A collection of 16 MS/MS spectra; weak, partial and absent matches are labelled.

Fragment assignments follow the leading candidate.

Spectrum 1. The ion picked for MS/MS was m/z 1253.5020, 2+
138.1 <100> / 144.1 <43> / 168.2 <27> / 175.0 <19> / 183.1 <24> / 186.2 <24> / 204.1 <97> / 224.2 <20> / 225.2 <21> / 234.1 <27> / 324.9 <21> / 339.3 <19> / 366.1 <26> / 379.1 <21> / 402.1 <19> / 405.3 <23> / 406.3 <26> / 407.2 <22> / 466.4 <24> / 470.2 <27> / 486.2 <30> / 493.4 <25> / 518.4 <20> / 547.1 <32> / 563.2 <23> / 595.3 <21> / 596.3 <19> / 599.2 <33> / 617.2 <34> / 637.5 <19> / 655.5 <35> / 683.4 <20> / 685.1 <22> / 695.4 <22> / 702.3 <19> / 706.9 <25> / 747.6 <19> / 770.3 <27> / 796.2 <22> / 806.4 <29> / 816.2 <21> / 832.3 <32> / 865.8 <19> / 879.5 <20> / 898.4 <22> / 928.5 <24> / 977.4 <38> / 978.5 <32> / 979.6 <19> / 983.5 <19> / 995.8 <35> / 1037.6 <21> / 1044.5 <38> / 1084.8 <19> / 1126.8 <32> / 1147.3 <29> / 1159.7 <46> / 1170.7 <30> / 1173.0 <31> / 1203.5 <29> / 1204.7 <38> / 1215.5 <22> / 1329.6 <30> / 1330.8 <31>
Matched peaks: no assignments
Leading candidate: none found

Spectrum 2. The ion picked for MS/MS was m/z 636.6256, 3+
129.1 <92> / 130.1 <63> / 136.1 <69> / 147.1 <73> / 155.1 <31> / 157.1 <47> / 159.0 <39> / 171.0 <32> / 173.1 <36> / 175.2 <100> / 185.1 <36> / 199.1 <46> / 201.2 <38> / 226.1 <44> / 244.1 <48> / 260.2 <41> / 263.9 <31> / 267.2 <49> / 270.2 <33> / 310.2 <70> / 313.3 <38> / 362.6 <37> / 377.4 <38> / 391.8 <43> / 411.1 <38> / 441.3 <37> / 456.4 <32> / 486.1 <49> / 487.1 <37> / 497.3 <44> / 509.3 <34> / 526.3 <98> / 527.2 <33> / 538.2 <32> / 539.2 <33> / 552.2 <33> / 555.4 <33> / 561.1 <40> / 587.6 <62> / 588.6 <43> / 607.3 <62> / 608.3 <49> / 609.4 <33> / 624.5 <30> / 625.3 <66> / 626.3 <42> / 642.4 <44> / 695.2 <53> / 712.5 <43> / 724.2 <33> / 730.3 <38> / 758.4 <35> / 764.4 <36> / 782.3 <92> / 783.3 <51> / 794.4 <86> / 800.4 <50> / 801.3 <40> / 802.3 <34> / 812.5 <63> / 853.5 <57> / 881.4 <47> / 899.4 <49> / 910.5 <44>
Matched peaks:
y1+ 147.1
y2+ 260.2
y7+ 853.5
y8+ 910.5
b2+ 267.2
b4+ 497.3
b7+ 800.4
b8+ 899.4
Leading candidate: HETEESSVVGLSS(+79.97)PELK
Chance of being right: 90%
Could also be: HETEESSVVGLS(+79.97)SPELK (confidence 5%)
The fragments leave the site open.

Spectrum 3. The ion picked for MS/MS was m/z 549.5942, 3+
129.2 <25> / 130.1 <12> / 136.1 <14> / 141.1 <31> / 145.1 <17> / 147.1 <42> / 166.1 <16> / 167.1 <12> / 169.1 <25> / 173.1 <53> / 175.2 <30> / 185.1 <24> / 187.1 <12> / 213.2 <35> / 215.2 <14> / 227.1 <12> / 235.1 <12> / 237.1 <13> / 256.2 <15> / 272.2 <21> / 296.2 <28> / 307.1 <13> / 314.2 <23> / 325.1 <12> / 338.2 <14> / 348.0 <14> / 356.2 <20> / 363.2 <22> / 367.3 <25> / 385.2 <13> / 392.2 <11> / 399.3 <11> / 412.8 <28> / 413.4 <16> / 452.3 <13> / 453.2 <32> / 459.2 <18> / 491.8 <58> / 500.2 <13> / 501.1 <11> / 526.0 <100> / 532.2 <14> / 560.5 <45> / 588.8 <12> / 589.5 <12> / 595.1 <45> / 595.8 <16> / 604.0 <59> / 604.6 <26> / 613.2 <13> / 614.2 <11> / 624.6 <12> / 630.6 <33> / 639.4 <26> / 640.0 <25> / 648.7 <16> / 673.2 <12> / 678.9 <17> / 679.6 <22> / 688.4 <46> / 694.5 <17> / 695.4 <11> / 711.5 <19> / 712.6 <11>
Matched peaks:
y1+ 175.2
y5+ 711.5
y8++ 526.0
y12+++ 491.8
y9-H3PO4++ 560.5
y10-H3PO4++ 604.0
b4-H2O+ 325.1
b8-H3PO4++ 363.2
a2+ 147.1
y2+ or b3+ 272.2
b12-H3PO4++ or y11-H3PO4++ 639.4
y11++ or b12++ 688.4
y5+ 13C 712.6
Leading candidate: SSPASS(+79.97)PELPWRPR
Chance of being right: 90%
Could also be: none close

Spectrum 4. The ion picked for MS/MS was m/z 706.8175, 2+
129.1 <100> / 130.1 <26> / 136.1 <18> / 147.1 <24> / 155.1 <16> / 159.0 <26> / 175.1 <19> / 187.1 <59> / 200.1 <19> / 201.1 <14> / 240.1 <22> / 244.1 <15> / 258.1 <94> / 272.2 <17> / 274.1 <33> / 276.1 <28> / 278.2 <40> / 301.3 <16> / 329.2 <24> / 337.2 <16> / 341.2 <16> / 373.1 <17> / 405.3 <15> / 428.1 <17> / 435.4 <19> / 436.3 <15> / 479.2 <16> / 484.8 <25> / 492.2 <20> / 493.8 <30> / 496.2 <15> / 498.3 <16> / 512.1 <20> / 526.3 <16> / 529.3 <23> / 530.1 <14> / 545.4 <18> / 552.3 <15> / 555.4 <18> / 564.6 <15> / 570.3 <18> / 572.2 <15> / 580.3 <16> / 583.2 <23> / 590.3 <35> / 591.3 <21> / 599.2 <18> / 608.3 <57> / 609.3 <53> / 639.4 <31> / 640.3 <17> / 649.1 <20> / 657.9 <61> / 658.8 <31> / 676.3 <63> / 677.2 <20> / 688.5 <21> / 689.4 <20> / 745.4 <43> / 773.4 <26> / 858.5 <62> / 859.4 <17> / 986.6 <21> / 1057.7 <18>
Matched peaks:
y1+ 147.1
y2+ 276.1
y3+ 405.3
y4+ 492.2
y6+ 676.3
b2+ 187.1
b3+ 258.1
b4+ 329.2
b6+ 570.3
y1-H2O+ 129.1
y7-H3PO4+ 745.4
y8-H3PO4+ 858.5
y9-H3PO4+ 986.6
y10-H3PO4++ 529.3
b3-H2O+ 240.1
b6-H2O+ 552.3
b7-H3PO4+ 639.4
a2+ 159.0
parent-H3PO4++ 657.9
y6+ 13C 677.2
y8-H3PO4+ 13C 859.4
Leading candidate: GEAAKLS(+79.97)PSSEEK
Chance of being right: 95%
Could also be: none close

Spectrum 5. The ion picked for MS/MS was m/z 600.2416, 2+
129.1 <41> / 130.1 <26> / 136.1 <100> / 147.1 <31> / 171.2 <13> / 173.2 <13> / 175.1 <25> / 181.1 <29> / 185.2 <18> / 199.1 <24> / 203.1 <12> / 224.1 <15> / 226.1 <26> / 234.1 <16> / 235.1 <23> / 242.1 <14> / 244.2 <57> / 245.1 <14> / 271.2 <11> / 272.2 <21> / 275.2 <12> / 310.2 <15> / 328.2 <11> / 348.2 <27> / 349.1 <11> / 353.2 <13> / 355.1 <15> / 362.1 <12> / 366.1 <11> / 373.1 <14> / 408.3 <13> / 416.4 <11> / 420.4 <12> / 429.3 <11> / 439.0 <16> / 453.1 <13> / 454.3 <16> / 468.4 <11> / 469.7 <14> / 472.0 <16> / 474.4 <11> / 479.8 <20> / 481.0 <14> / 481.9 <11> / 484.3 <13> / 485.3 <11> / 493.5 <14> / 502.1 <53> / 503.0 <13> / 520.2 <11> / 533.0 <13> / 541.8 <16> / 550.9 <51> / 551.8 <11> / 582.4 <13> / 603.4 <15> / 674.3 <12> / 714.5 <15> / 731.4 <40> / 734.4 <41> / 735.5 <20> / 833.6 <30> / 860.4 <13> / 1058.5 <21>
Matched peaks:
y1+ 147.1
y2+ 244.2
y5+ 603.4
y6+ 674.3
y7+ 731.4
y8+ 860.4
y1-H2O+ 129.1
b3-H3PO4+ 242.1
parent-H3PO4++ 550.9
Leading candidate: AS(+79.97)TEGANNMPK
Chance of being right: 80%
Could also be: AST(+79.97)EGANNMPK (confidence 20%)
The fragments leave the site open.

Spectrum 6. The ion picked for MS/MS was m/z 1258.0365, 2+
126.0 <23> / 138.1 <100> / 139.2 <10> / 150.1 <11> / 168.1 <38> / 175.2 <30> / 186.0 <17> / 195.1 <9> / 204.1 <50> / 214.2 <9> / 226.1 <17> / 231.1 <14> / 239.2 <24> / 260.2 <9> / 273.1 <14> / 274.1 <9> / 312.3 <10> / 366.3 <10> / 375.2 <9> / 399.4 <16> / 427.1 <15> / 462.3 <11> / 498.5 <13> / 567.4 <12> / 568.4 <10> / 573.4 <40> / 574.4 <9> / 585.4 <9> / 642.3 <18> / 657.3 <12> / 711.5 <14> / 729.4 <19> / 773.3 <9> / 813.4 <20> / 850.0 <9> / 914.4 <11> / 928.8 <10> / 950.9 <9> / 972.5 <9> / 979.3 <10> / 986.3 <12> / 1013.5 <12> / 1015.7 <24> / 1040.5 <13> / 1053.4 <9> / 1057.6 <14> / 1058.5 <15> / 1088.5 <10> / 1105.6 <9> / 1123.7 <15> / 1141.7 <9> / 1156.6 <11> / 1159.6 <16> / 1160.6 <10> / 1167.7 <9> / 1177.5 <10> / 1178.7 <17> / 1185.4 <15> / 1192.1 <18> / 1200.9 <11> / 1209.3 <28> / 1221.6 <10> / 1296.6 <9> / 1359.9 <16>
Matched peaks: no assignments
Leading candidate: none found

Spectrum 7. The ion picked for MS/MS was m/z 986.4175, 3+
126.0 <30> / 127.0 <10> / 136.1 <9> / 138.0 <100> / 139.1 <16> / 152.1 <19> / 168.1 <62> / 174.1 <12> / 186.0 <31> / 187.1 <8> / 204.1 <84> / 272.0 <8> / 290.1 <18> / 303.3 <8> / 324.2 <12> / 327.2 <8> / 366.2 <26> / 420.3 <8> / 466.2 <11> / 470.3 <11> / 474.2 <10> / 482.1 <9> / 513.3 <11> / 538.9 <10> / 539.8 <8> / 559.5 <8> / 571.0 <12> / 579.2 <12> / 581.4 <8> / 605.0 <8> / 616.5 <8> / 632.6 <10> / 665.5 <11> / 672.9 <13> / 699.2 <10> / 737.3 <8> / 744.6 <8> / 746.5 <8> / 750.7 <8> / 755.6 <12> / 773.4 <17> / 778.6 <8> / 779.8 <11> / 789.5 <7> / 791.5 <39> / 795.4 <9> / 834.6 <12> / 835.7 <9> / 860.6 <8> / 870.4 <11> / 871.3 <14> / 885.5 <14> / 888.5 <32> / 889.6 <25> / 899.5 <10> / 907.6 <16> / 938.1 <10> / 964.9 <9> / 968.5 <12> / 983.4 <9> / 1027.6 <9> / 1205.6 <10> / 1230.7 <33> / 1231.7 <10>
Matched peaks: no assignments
Leading candidate: unknown

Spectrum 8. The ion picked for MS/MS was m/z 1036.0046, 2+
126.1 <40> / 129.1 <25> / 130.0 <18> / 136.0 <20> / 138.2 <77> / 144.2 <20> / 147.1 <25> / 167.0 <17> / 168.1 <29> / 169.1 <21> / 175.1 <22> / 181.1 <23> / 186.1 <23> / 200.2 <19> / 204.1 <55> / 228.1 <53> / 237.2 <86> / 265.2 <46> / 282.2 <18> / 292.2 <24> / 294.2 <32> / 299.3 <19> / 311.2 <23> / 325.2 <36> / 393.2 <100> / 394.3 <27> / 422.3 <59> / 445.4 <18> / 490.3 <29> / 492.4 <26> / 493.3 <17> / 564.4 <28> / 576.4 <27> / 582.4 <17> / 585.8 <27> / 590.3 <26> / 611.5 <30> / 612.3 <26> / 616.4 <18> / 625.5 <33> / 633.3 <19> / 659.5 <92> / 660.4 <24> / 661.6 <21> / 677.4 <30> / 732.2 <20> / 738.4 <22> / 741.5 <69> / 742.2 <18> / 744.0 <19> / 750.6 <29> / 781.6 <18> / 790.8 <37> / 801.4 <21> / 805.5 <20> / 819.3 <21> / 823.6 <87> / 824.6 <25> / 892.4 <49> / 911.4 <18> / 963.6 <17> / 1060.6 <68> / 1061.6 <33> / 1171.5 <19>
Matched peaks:
y1+ 147.1
y4+ 445.4
y5+ 582.4
y8+ 823.6
y15++ 790.8
b2+ 265.2
b3+ 393.2
b4+ 492.4
y5-H2O+ 564.4
y9-H3PO4+ 892.4
y10-H3PO4+ 963.6
y11-H3PO4+ 1060.6
y15-H3PO4++ 741.5
a2+ 237.2
Y immonium 136.0
b3+ 13C 394.3
y8+ 13C 824.6
Leading candidate: TYQVPPVQPAS(+79.97)PGSHNALK
Chance of being right: 85%
Could also be: TYQVPPVQPASPGS(+79.97)HNALK (confidence 15%)
The fragments leave the site open.

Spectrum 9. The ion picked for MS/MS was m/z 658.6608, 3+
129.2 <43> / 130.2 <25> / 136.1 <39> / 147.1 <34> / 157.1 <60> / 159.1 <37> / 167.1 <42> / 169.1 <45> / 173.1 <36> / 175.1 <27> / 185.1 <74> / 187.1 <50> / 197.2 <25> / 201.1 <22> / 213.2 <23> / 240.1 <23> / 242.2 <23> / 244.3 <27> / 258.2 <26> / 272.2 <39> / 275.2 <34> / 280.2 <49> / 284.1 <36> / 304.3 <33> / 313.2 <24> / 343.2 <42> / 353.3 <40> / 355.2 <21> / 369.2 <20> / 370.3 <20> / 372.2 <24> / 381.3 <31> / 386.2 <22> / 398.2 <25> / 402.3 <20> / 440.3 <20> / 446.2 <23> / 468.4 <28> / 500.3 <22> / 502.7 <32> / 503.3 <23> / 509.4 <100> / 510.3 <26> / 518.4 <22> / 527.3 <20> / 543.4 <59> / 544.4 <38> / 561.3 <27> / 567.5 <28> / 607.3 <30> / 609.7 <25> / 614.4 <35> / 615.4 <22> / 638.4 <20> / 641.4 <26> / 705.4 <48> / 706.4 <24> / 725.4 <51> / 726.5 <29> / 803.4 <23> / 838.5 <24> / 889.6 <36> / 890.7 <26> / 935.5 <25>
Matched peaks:
y1+ 175.1
y3+ 343.2
y5+ 607.3
y5++ 304.3
y7+ 803.4
y7++ 402.3
b2+ 185.1
b4+ 313.2
b7+ 641.4
y7-H3PO4+ 705.4
y9-H3PO4+ 889.6
b2-H2O+ 167.1
a5+ 398.2
a2+ or y1-H2O+ 157.1
y9-H3PO4+ 13C 890.7
Leading candidate: ALAGLQSSSATPSPVPS(+79.97)PAR
Chance of being right: 99%
Could also be: none close

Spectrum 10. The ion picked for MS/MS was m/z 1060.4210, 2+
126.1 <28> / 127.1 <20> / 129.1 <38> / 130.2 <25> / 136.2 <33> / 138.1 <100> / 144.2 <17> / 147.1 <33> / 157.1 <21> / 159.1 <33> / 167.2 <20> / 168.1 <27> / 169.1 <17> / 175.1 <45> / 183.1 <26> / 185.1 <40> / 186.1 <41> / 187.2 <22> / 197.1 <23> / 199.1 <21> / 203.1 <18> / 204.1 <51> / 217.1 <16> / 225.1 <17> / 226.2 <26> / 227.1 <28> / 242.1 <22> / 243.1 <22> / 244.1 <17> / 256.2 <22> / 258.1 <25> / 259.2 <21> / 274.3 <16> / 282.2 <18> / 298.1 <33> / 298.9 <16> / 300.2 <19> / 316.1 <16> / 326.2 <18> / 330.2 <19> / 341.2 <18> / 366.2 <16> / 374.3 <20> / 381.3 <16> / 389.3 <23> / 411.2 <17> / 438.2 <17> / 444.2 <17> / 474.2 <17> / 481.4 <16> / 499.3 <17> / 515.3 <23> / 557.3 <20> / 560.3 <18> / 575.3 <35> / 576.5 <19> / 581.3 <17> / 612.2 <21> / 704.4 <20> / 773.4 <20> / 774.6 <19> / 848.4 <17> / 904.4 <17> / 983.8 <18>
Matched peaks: no assignments
Leading candidate: none found

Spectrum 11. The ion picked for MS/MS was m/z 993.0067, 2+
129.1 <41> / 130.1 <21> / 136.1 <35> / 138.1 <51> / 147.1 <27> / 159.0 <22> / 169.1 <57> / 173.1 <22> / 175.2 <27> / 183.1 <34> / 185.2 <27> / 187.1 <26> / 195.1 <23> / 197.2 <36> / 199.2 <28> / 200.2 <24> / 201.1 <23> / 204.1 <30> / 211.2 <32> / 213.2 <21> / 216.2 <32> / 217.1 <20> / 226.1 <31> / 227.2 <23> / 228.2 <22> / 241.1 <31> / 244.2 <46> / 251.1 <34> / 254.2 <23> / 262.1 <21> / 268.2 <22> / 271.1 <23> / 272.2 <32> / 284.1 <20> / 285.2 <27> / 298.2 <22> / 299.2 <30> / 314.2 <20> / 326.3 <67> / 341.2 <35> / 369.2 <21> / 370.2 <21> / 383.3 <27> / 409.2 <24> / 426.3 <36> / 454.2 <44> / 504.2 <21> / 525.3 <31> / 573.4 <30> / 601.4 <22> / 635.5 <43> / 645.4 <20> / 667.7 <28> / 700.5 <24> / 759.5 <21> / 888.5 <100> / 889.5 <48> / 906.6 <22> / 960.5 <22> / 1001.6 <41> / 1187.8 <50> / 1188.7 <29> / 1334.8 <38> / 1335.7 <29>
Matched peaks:
y1+ 147.1
y2+ 244.2
b2+ 197.2
b7+ 700.5
b14++ 759.5
y1-H2O+ 129.1
y2-H2O+ 226.1
y9-H3PO4+ 888.5
y10-H3PO4+ 1001.6
y11-H3PO4+ 1187.8
y12-H3PO4+ 1334.8
a2+ 169.1
a6+ 525.3
W immonium 159.0
y11-H3PO4+ 13C 1188.7
y12-H3PO4+ 13C 1335.7
Leading candidate: VPLDGAFWIPRPPAGS(+79.97)PK
Chance of being right: 99%
Could also be: none close

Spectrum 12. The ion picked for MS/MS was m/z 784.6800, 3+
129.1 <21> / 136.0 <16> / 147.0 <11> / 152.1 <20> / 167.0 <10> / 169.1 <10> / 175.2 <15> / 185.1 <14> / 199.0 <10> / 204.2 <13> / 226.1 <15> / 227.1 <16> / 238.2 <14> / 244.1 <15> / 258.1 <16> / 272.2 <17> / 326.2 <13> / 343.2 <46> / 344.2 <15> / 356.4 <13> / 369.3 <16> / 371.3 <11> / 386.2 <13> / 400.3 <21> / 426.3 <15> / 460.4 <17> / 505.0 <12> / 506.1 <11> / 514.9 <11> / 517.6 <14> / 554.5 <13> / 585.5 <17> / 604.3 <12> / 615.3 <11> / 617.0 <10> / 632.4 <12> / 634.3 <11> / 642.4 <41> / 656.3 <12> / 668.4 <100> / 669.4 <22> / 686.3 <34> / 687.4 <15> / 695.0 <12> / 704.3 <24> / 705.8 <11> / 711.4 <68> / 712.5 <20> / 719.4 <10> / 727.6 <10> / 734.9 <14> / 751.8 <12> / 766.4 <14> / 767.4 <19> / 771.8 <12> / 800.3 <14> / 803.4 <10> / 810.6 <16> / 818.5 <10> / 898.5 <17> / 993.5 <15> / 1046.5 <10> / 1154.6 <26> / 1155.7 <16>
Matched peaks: no assignments
Leading candidate: none found

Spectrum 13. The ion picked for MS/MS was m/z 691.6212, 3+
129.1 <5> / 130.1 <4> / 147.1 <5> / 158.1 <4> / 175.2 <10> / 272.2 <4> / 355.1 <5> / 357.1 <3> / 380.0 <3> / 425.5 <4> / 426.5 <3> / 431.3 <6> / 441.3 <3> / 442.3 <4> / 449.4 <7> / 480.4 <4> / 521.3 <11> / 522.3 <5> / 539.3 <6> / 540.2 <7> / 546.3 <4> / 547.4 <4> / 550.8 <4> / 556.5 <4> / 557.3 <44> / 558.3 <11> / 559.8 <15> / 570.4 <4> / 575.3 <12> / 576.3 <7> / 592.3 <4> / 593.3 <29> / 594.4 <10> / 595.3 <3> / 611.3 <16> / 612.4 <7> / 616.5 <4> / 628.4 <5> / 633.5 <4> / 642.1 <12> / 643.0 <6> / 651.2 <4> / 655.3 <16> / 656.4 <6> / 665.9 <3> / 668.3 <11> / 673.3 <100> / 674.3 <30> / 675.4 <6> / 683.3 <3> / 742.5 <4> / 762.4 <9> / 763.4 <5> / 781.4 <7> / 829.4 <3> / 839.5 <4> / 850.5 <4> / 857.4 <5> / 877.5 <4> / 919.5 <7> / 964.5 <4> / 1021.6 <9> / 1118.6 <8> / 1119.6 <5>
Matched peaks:
y1+ 175.2
y5+ 431.3
y6+ 546.3
y8+ 762.4
y9+ 877.5
y10+ 964.5
y11+ 1021.6
y12+ 1118.6
y12++ 559.8
b4+ 539.3
b5+ 668.3
b6+ 781.4
y1-NH3+ 158.1
b4-H3PO4+ 441.3
b4-H2O+ 521.3
b5-H3PO4+ 570.4
b7-H2O+ 850.5
a1+ 129.1
y12+ 13C 1119.6
Leading candidate: RS(+79.97)SQELSSPGSDSEDAGGAR
Chance of being right: 60%
Could also be: RSS(+79.97)QELSSPGSDSEDAGGAR (confidence 40%)
The fragments leave the site open.

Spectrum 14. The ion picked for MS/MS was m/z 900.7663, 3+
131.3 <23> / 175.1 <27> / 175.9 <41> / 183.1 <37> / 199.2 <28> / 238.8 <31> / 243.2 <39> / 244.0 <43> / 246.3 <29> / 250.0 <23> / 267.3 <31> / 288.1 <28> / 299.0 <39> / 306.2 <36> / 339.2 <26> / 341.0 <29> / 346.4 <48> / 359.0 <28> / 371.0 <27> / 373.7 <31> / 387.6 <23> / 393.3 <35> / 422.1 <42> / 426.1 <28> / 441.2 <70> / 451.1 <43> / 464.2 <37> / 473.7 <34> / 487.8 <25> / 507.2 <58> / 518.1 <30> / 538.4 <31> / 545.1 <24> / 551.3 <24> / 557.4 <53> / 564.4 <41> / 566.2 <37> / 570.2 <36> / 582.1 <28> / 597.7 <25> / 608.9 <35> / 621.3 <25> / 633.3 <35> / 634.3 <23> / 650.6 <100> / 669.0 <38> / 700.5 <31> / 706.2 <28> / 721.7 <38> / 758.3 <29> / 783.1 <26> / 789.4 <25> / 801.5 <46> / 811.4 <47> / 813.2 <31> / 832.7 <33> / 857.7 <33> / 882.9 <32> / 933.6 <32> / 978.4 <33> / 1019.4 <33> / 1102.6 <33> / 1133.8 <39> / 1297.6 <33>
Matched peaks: no assignments
Leading candidate: unassigned

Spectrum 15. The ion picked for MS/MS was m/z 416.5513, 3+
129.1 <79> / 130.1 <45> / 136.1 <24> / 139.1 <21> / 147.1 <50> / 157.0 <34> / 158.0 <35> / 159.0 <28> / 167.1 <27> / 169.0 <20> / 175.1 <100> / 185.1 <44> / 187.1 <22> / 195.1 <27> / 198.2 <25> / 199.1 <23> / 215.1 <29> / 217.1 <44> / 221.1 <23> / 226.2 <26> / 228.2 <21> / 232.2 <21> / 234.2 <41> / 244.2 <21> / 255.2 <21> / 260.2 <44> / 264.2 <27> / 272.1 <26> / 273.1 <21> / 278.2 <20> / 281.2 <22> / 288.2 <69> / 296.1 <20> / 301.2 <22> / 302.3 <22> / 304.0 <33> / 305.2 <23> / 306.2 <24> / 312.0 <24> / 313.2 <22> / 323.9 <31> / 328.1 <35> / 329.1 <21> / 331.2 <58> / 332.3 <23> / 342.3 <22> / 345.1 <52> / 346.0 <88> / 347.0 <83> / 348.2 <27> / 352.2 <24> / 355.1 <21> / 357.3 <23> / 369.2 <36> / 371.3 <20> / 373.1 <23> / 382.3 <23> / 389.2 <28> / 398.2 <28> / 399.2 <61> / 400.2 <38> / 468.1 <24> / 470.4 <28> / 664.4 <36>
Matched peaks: no assignments
Leading candidate: unknown

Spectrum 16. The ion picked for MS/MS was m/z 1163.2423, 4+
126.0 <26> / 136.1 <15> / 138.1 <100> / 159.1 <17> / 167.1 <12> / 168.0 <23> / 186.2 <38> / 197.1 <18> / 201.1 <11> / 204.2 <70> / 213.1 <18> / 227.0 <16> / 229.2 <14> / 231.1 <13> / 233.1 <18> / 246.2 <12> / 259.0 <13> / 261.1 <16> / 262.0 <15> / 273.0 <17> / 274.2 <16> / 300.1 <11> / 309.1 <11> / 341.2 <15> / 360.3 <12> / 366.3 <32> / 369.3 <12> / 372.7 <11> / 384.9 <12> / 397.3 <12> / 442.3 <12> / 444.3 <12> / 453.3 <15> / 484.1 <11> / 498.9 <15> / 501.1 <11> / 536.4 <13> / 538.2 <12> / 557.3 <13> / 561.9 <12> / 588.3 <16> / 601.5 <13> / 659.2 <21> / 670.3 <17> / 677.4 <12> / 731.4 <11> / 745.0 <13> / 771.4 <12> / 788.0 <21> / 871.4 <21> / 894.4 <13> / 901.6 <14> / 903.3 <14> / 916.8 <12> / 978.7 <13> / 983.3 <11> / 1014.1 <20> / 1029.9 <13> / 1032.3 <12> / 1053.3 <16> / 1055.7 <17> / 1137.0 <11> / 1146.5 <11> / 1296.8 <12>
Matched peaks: no assignments
Leading candidate: unidentified

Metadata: The biological source of the sample is Mus musculus. The measurements were made on Orbitrap Fusion Lumos. Low-resolution MS/MS; allow 0.5 m/z on fragment masses.